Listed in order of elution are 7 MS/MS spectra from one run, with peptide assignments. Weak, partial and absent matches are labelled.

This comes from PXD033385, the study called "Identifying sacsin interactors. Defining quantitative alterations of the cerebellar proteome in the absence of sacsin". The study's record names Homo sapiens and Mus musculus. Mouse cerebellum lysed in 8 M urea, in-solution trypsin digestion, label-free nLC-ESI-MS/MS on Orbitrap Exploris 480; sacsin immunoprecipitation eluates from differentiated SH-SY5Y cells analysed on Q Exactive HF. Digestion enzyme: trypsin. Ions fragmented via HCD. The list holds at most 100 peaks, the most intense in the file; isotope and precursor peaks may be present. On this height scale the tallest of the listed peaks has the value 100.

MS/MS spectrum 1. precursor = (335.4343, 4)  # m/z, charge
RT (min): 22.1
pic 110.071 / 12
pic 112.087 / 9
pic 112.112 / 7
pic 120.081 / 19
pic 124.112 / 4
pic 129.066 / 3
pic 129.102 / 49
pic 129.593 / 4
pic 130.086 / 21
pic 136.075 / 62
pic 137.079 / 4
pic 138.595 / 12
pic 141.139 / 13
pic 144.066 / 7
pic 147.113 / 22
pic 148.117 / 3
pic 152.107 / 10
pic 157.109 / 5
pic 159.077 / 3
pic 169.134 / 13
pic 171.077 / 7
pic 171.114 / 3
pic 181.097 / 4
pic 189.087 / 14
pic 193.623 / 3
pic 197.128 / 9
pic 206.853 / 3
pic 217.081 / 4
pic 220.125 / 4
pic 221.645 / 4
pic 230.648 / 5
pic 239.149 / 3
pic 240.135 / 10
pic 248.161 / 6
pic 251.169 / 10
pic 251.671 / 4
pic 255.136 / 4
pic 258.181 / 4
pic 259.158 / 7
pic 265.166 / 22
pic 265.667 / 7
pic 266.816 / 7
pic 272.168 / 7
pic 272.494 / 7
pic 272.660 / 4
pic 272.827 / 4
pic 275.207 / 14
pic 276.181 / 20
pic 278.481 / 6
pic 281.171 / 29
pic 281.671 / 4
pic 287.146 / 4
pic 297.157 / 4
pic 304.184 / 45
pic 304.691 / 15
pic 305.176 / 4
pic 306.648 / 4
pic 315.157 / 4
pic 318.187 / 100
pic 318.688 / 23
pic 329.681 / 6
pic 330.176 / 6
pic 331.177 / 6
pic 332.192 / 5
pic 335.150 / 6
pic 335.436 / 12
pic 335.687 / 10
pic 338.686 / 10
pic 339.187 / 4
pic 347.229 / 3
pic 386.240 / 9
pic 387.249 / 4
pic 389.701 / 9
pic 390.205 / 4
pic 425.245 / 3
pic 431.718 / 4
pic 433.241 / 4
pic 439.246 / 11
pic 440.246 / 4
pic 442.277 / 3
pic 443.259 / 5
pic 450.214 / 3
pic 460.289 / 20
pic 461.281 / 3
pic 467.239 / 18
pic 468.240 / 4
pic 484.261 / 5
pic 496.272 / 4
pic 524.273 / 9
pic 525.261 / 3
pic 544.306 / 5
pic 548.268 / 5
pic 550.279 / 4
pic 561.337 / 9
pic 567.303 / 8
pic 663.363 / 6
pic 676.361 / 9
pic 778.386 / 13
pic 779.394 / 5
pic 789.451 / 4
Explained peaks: 136.075 [imm(Y)], 129.102 [y1-H2O], 281.171 [y5++], 147.113 [y1], 130.086 [y1-NH3], 460.289 [y4], 276.181 [a2], 120.081 [imm(F)], 467.239 [b3], 189.087 [internal DT-CO], 275.207 [y2], 169.134 [internal T(-h2o)I-CO], 778.386 [b6], 335.436 [parent++++], 439.246 [a3], 338.686 [y6++], 335.687 [parent++++ M+1], 389.701 [b6++], 561.337 [y5], 676.361 [y6], 197.128 [internal T(-h2o)I], 112.087 [imm(R-NH3)], 386.240 [y3-NH3], 272.168 [y5-H2O++], 663.363 [b5], 331.177 [parent-NH3++++], 330.176 [y6-NH3++], 329.681 [y6-H2O++], 779.394 [b6 M+1], 443.259 [y4-NH3], 230.648 [y4++], 544.306 [y5-NH3], 468.240 [b3 M+1], 137.079 [imm(Y) M+1], 258.181 [y2-NH3], 217.081 [internal DT], 550.279 [b4], 272.660 [y5-NH3++], 129.593 [y2-NH3++], 281.671 [y5++ M+1], 390.205 [b6++ M+1], 287.146 [b2-NH3], 789.451 [y7], 440.246 [a3 M+1], 339.187 [y6++ M+1], 442.277 [y4-H2O], 193.623 [y3-NH3++], 159.077 [internal TG], 450.214 [b3-NH3], 148.117 [y1 M+1]
ID: RFYT(-h2o)IDTGQKK
How sure: 0.90
Alternative assignments: none
Chemical formula: C61H95N17O17 | Monoisotopic mass: 1337.7092 Da | Precursor error: -0.8 ppm | Bond coverage: 7 of 10 | Order not shown by the fragments: R1-Y3, G8-Q9

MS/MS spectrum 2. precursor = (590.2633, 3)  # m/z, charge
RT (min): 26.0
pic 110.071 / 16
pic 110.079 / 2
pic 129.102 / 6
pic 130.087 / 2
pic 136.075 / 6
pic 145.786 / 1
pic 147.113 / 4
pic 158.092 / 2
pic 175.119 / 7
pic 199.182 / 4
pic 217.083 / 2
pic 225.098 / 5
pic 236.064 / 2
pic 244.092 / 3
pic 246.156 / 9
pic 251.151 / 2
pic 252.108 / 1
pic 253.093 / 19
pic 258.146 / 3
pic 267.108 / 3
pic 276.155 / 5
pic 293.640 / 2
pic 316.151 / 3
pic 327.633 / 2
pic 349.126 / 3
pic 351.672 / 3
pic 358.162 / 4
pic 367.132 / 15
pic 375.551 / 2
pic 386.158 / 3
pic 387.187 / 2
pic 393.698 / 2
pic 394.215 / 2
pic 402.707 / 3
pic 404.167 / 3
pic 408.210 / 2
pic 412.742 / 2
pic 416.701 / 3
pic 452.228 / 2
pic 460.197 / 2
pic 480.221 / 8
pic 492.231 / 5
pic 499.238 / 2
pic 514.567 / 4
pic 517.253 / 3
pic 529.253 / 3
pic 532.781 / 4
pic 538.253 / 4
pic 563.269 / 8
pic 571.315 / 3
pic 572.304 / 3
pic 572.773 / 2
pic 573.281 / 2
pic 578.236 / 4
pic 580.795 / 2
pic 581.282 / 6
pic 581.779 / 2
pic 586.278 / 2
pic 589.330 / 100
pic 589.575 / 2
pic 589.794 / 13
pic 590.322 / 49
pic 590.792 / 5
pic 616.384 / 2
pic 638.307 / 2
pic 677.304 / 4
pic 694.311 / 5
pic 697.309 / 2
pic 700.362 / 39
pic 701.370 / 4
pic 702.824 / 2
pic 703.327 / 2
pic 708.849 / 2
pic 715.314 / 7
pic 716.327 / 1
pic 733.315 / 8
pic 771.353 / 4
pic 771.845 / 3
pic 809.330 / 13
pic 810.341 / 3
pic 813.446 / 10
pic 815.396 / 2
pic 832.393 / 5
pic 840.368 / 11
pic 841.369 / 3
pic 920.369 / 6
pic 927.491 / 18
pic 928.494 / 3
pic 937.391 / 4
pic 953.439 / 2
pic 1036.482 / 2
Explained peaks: 110.071 [imm(H)], 809.330 [y7], 563.269 [y5], 733.315 [b6], 715.314 [b6-H2O], 129.102 [y1-H2O], 920.369 [y8-NH3], 492.231 [y4], 832.393 [b7], 276.155 [y2], 694.311 [y6], 937.391 [y8], 358.162 [b6-H2O++], 147.113 [y1], 404.167 [b3], 517.253 [b4], 258.146 [y2-H2O], 386.158 [b3-H2O], 267.108 [b2], 416.701 [b7++], 316.151 [internal SEV], 810.341 [y7 M+1], 460.197 [y8-H2O++], 130.087 [y1-NH3], 499.238 [b4-H2O], 387.187 [y3-H2O], 293.640 [b5-H2O++], 586.278 [b5-H2O]
ID: EHHLSEVQN(deam)MASEEK
How sure: 0.98
Alternative assignments: none
Chemical formula: C72H113N21O29S | Monoisotopic mass: 1767.7734 Da | Precursor error: -3.0 ppm | Bond coverage: 11 of 14 | Order not shown by the fragments: E1-H2, S5-E6, S12-E13

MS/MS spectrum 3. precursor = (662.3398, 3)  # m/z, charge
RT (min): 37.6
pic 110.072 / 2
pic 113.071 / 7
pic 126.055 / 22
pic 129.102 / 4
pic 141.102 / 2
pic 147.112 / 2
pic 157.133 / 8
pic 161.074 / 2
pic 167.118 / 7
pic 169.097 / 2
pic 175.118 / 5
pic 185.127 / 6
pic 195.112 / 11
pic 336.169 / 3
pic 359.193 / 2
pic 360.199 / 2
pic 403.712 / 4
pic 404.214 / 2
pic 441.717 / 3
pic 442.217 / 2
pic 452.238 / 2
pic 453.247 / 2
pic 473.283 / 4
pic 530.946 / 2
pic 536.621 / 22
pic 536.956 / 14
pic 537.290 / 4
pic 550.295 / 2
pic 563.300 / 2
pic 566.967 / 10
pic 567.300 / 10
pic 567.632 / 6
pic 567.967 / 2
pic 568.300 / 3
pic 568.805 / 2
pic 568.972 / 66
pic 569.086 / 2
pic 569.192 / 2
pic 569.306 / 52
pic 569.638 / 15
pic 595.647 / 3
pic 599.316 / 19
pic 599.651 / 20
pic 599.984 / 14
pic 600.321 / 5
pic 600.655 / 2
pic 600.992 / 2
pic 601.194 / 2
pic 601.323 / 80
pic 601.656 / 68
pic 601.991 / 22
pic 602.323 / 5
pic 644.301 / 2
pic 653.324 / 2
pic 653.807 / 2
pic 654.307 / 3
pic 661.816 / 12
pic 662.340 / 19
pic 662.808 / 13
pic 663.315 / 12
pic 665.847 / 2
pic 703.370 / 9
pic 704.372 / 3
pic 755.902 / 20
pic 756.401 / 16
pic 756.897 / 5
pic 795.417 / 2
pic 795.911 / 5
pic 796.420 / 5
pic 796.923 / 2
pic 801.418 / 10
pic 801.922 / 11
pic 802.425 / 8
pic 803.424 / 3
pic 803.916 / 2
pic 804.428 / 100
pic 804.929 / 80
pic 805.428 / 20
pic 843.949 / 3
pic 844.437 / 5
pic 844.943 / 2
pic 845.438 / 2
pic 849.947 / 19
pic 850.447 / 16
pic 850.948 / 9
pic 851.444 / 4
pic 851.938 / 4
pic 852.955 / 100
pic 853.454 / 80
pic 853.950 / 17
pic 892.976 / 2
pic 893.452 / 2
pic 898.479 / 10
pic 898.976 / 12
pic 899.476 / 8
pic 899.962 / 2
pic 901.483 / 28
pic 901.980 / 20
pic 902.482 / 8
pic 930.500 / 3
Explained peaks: none made
ID: unassigned

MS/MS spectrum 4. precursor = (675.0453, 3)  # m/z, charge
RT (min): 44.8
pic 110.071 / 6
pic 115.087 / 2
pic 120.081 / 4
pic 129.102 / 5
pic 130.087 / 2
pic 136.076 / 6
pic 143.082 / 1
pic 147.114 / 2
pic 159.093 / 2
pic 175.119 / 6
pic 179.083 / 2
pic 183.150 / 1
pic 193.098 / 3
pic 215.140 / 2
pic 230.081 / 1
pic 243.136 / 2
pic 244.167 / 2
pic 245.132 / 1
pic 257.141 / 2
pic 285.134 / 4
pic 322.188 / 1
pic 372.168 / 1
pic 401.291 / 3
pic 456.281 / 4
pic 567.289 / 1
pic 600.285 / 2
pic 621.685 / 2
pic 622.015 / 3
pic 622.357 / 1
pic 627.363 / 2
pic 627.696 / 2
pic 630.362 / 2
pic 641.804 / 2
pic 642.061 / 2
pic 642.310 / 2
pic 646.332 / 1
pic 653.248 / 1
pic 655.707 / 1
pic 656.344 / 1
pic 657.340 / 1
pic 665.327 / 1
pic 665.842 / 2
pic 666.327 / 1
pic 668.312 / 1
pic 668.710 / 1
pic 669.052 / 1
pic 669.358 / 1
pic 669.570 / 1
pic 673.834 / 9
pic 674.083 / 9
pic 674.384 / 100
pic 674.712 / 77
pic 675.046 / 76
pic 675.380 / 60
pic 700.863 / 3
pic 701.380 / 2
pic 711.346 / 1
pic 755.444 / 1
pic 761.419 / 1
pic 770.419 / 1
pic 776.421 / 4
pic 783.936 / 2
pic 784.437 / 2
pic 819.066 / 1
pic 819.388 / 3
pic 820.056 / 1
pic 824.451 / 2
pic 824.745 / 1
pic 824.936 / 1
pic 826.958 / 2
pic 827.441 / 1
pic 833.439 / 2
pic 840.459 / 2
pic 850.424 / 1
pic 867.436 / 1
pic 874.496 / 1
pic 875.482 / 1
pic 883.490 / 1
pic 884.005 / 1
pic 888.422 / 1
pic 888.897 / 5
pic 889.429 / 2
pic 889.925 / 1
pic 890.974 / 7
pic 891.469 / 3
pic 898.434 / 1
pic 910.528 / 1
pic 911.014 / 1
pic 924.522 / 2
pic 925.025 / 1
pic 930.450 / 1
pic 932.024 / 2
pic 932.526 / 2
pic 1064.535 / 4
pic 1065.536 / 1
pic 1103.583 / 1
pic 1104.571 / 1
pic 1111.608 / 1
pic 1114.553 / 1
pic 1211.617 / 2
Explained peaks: 175.119 [y1], 136.076 [imm(Y)], 456.281 [y8++], 700.863 [y13++], 783.936 [b15++], 932.526 [y17-NH3++ M+1], 784.437 [b15++ M+1], 924.522 [b18++], 932.024 [y17-NH3++], 627.363 [y17+++], 826.958 [y15-NH3++], 627.696 [y17+++ M+1], 115.087 [a2], 1111.608 [b11], 770.419 [y14-NH3++], 925.025 [b18++ M+1], 668.710 [parent-H2O+++], 143.082 [b2], 883.490 [y16-NH3++], 755.444 [y7]
ID: AAPLLRPGGYDRGLEPLAR as its M+1 isotope
How sure: 0.45
Alternative assignments: none

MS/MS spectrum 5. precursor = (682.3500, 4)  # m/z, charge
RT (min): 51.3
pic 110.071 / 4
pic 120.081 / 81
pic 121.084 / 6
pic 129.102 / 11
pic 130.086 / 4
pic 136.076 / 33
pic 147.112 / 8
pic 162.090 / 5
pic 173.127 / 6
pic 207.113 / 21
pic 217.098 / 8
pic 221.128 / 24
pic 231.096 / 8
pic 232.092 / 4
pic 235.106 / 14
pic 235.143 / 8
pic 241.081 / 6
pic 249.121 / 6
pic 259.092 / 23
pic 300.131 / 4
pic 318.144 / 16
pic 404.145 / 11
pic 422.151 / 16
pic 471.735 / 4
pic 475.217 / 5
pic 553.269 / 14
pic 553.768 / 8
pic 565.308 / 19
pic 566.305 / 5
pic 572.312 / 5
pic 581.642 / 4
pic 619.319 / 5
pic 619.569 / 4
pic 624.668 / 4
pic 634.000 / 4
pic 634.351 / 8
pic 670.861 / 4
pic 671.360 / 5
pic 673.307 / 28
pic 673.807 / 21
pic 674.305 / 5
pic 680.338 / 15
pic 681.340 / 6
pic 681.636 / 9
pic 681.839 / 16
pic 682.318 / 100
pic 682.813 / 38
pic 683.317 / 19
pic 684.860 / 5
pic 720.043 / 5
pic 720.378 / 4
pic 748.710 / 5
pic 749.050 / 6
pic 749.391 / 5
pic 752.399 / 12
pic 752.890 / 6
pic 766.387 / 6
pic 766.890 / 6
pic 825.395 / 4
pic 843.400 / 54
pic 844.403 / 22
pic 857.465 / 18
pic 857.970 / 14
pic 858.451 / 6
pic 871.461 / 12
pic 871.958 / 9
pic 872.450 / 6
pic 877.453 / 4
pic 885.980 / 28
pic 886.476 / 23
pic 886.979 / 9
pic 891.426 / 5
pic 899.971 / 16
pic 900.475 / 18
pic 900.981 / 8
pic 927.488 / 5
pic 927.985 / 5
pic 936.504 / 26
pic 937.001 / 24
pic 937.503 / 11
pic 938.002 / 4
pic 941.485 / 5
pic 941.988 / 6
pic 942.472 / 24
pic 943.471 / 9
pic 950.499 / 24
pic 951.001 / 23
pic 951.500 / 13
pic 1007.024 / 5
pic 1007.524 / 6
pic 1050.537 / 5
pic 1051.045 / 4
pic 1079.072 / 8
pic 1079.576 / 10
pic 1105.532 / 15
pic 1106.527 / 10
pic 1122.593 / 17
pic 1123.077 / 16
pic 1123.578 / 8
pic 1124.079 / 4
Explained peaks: 120.081 [imm(F)], 136.076 [imm(Y)], 885.980 [y16++], 950.499 [y17++], 951.001 [y17++ M+1], 886.476 [y16++ M+1], 207.113 [a2], 857.465 [y15++], 1122.593 [y21++], 318.144 [b3-H2O], 857.970 [y15++ M+1], 235.106 [b2], 951.500 [y17++ M+2], 752.399 [y13++], 129.102 [y1-H2O], 1079.576 [y20++ M+1], 886.979 [y16++ M+2], 217.098 [b2-H2O], 147.112 [y1], 1079.072 [y20++], 749.050 [y21+++ M+1], 1007.524 [y18++ M+1], 941.988 [y17-H2O++ M+1], 121.084 [imm(F) M+1], 941.485 [y17-H2O++], 1007.024 [y18++], 1050.537 [y19++], 748.710 [y21+++], 671.360 [y12++ M+1], 749.391 [y21+++ M+2], 634.000 [y17+++], 1051.045 [y19++ M+1], 130.086 [y1-NH3], 877.453 [y16-NH3++], 670.861 [y12++], 232.092 [internal SGS], 110.071 [imm(H)]
ID: FSTFSGSIT(fo)GPLYTHRQPSVTISSK
How sure: 0.30
Alternative assignments: FSTFSGS(fo)ITGPLYTHRQPSVTISSK, probability 0.25; FSTFSGSITGPLYTHRQPS(fo)VTISSK, probability 0.10; FSTFSGSITGPLYT(fo)HRQPSVTISSK, probability 0.10

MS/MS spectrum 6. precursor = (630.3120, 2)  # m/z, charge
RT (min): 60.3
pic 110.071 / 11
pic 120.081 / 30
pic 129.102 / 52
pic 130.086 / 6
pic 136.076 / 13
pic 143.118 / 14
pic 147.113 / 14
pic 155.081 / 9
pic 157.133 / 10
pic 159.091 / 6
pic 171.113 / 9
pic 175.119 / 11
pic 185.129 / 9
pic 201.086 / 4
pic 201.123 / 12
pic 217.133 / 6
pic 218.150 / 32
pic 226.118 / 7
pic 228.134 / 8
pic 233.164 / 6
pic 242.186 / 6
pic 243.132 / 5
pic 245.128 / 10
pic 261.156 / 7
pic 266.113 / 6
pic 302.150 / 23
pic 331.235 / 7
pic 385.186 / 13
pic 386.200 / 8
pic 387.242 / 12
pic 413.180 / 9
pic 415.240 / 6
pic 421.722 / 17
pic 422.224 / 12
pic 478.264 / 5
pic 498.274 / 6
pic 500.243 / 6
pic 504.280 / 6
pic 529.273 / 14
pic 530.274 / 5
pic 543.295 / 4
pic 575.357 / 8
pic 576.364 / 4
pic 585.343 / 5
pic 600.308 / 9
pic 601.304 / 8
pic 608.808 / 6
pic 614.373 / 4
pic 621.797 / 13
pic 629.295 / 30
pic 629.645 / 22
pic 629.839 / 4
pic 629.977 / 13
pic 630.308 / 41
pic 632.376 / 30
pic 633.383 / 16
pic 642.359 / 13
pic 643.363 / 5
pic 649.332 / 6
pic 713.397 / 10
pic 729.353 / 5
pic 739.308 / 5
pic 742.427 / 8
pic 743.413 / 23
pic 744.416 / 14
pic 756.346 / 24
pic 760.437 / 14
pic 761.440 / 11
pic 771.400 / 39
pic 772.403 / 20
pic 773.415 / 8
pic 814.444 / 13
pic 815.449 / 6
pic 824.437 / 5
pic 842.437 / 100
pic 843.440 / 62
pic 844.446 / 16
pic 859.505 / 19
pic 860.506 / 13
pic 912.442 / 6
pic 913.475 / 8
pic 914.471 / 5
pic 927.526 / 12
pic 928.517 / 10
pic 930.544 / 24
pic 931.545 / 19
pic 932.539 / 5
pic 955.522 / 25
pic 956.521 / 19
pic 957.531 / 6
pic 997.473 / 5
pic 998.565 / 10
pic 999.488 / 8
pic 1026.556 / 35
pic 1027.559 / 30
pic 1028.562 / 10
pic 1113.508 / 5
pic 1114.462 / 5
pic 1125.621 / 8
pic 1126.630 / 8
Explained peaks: none made
ID: not identified

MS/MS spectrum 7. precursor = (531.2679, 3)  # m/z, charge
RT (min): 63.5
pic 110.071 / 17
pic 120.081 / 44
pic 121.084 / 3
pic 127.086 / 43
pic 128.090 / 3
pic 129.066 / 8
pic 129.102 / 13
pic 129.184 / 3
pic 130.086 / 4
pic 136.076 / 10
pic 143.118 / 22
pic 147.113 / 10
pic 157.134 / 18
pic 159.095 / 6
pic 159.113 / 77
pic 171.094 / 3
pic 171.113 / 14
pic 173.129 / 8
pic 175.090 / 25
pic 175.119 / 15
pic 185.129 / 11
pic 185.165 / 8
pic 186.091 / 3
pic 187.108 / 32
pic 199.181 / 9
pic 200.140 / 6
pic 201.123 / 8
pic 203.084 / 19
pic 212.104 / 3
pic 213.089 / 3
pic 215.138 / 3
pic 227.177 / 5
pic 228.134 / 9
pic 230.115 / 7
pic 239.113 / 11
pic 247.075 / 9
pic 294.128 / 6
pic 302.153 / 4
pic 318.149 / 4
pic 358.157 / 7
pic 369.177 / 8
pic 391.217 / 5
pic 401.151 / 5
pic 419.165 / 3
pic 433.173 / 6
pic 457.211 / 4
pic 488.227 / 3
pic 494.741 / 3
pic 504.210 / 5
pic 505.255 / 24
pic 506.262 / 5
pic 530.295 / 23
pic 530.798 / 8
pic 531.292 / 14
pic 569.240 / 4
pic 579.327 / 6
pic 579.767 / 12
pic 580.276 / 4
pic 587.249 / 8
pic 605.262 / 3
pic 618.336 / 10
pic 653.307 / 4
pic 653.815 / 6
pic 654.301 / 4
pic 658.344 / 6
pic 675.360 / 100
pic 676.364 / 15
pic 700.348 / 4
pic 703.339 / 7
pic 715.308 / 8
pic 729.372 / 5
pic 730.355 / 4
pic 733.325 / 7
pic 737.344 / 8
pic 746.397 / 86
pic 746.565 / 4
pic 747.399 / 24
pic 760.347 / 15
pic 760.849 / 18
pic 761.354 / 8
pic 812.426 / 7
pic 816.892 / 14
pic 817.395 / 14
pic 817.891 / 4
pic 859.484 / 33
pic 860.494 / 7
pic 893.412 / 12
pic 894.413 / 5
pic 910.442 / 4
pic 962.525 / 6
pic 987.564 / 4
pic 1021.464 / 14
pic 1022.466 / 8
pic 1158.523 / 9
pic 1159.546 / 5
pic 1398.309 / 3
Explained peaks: 675.360 [y6], 746.397 [y7], 159.113 [a2], 859.484 [y8], 187.108 [b2], 505.255 [y4], 747.399 [y7 M+1], 143.118 [internal GL-CO], 157.134 [internal IA-CO], 676.364 [y6 M+1], 175.119 [y1], 171.113 [internal GL], 185.129 [internal IA], 618.336 [y5], 228.134 [internal LN], 247.075 [internal MD], 587.249 [b6-H2O], 129.066 [internal AG], 715.308 [b7-H2O], 703.339 [y13++], 733.325 [b7], 860.494 [y8 M+1], 230.115 [internal TQ], 658.344 [y6-NH3], 433.173 [b4], 200.140 [internal LN-CO], 506.262 [y4 M+1], 504.210 [b5], 391.217 [y3], 729.372 [y7-NH3], 318.149 [b3], 488.227 [y4-NH3], 605.262 [b6], 212.104 [internal TQ-H2O]
ID: SVMDATQIAGLNCLR
How sure: 0.99
Alternative assignments: none
Chemical formula: C65H114N20O22S2 | Monoisotopic mass: 1590.7858 Da | Precursor error: -2.5 ppm | Bond coverage: 12 of 14 | Order not shown by the fragments: S1-V2, C13-L14